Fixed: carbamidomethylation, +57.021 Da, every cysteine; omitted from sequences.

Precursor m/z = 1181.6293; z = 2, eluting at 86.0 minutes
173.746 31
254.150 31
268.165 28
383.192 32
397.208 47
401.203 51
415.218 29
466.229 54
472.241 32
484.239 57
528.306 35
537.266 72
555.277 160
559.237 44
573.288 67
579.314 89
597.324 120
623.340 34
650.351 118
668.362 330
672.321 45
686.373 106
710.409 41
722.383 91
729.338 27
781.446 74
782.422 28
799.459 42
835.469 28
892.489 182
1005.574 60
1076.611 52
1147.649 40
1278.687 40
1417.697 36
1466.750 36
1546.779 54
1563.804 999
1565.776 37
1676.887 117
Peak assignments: 1563.804 y(15); 668.362 b(7)-H2O; 892.489 y(8); 555.277 b(6)-H2O; 1676.887 y(16); 686.373 b(7); 722.383 y(6); 781.446 b(8)-H2O; 573.288 b(6); 1005.574 y(9); 1546.779 y(15)-NH3; 1076.611 y(10); 401.203 b(4); 559.237 internal-PGMMAA; 799.459 b(8); 1147.649 y(11); 1278.687 y(12); 1466.750 y(14); 383.192 b(4)-H2O; 472.241 b(5); 254.150 b(3)-H2O; 415.218 internal-IEAT; 835.469 y(7); 268.165 internal-IPG
Best hit: ASIEATLIPGMMAAIGLGYNQIK [0.99]
PTMs: none | Monoisotopic mass: 2361.2436 Da | Mass error: +0.2 ppm | Organism: Psylliodes chrysocephalus | Stretches of unproven order: A1-E4, G10-M11, G18-K23

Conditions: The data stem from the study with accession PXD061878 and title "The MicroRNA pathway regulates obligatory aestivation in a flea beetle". The sample analysed here came from Psylliodes chrysocephalus. Conditions of this sample: material: whole body, adult females (pool of 4). Digestion of the proteins employed trypsin. The instrument was Q Exactive, and the fragmentation method was HCD.